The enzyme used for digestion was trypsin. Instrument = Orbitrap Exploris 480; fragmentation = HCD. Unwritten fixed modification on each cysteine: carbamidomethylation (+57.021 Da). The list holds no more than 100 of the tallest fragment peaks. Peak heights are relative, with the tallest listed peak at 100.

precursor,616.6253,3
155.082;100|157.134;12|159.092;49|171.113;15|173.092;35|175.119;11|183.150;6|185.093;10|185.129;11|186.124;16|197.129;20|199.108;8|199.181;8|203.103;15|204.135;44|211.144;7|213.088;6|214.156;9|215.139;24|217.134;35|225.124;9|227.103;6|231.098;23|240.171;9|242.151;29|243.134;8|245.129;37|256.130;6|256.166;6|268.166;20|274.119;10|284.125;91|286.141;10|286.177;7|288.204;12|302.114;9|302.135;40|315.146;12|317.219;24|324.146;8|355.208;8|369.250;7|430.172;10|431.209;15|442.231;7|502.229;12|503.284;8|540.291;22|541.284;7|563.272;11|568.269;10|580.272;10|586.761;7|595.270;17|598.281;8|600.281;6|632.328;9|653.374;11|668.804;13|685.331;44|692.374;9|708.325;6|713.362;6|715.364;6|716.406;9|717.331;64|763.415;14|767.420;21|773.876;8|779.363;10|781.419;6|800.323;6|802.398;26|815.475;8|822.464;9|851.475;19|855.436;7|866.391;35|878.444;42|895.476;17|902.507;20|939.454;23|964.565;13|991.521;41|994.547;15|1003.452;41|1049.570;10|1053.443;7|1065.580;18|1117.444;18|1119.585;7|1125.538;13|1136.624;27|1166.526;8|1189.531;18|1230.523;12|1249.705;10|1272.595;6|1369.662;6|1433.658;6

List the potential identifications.
#1 ATEIPFWHSM(ox)EGELGK, probability 0.99

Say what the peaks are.
b2-H2O	155.082
b3-H2O	284.125
y12++	717.331
immonium W	159.092
y2	204.135
y12-CH4SO++	685.331
y9	1003.452
b3	302.135
b2	173.092
y8	866.391
y8-CH4SO	802.398
y3	317.219
y9-CH4SO	939.454
y10	1189.531
y10++	595.270
y2-H2O	186.124
internal PFW	431.209
y10-CH4SO	1125.538
y11++	668.804
y9++	502.229
y10-CH4SO++	563.272
y7	779.363
internal PFWH	568.269
y6	632.328
y13++	773.876
y5	503.284
y10-NH3++	586.761
y12-H2O++	708.325
y12	1433.658
y7-CH4SO	715.364
y12-CH4SO	1369.662
y11-CH4SO	1272.595

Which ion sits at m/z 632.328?
You are looking at y6 at m/z 632.328, which corresponds to the last 6 residues (EGELGK), charge 1+.

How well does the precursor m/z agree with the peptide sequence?
The calculated value is m/z 616.6259, and the resulting error is -1.0 ppm.

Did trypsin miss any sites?
No missed cleavages.

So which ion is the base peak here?
mz=155.082; ion=b2-H2O; description=the first 2 residues (AT), charge 1+ after loss of water